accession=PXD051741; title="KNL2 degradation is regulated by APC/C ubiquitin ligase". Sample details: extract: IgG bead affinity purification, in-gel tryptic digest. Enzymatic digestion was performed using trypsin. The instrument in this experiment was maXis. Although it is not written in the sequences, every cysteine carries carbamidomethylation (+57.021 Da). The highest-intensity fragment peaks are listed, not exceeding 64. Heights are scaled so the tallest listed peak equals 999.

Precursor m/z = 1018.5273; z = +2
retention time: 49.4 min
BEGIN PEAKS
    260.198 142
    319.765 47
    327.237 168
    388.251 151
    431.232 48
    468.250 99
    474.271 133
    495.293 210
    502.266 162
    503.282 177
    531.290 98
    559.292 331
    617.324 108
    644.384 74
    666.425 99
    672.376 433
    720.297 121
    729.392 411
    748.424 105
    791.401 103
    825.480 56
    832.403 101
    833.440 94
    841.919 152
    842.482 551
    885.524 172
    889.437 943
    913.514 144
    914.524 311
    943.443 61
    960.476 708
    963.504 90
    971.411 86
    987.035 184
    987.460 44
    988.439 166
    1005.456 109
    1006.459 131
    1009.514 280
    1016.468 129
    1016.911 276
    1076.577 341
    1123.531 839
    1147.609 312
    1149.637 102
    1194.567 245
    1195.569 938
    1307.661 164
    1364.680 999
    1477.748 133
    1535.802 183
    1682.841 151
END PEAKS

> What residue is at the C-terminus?
K, lysine.

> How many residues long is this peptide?
It has 20 residues.

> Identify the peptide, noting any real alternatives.
IGAIM[+15.9949]GLGIAYAGSQNDQIK
Confidence: very high, 99%

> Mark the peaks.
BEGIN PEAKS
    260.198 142 [y2]
    319.765 47 [?]
    327.237 168 [?]
    388.251 151 [y3]
    431.232 48 [internal-IM[+15.9949]GL]
    468.250 99 [?]
    474.271 133 [a5]
    495.293 210 [b6-CH4SO]
    502.266 162 [b5]
    503.282 177 [y4]
    531.290 98 [?]
    559.292 331 [b6]
    617.324 108 [y5]
    644.384 74 [?]
    666.425 99 [?]
    672.376 433 [b7]
    720.297 121 [?]
    729.392 411 [b8]
    748.424 105 [?]
    791.401 103 [?]
    825.480 56 [?]
    832.403 101 [y7]
    833.440 94 [?]
    841.919 152 [?]
    842.482 551 [b9]
    885.524 172 [a10]
    889.437 943 [y8]
    913.514 144 [b10]
    914.524 311 [?]
    943.443 61 [y9-NH3]
    960.476 708 [y9]
    963.504 90 [?]
    971.411 86 [?]
    987.035 184 [?]
    987.460 44 [?]
    988.439 166 [?]
    1005.456 109 [?]
    1006.459 131 [?]
    1009.514 280 [prec-H2O++]
    1016.468 129 [?]
    1016.911 276 [?]
    1076.577 341 [b11]
    1123.531 839 [y10]
    1147.609 312 [b12]
    1149.637 102 [?]
    1194.567 245 [y11]
    1195.569 938 [?]
    1307.661 164 [y12]
    1364.680 999 [y13]
    1477.748 133 [y14]
    1535.802 183 [?]
    1682.841 151 [?]
END PEAKS

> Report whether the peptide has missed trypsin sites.
None present.